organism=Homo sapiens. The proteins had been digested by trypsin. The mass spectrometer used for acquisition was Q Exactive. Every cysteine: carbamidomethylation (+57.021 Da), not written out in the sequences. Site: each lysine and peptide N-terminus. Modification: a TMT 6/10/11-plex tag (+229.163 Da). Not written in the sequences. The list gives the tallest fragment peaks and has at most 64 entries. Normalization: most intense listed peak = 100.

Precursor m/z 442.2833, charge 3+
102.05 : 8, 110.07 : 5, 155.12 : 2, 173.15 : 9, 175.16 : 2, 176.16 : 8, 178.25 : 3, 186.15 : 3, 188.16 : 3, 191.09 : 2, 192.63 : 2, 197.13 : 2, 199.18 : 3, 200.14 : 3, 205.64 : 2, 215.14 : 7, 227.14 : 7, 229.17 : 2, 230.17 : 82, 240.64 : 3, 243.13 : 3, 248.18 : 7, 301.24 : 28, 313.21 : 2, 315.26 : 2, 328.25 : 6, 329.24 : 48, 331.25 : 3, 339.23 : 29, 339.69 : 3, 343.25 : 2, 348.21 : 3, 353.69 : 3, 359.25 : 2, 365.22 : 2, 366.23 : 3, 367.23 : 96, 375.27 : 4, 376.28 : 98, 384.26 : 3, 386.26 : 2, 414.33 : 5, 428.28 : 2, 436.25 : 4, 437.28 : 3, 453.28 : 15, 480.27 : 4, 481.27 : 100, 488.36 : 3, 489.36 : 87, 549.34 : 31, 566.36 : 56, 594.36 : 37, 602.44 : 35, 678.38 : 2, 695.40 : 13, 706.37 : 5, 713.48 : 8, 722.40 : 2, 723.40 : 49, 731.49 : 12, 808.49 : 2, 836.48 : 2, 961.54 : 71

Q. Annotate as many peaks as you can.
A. immonium E 102.05; immonium H 110.07; internal LE-28 215.14; whole tag 230.17; internal LE 243.13; a1 339.23; b4-17^2 353.69; y1-17 359.25; b1 367.23; y1 376.28; a2 453.28; b2 481.27; y2 489.36; a3 566.36; b3 594.36; y3 602.44; a4 695.40; b4-17 706.37; y4-18 713.48; b4 723.40; y4 731.49; a5 808.49; b5 836.48

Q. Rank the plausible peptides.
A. HNLEIIK (0.99)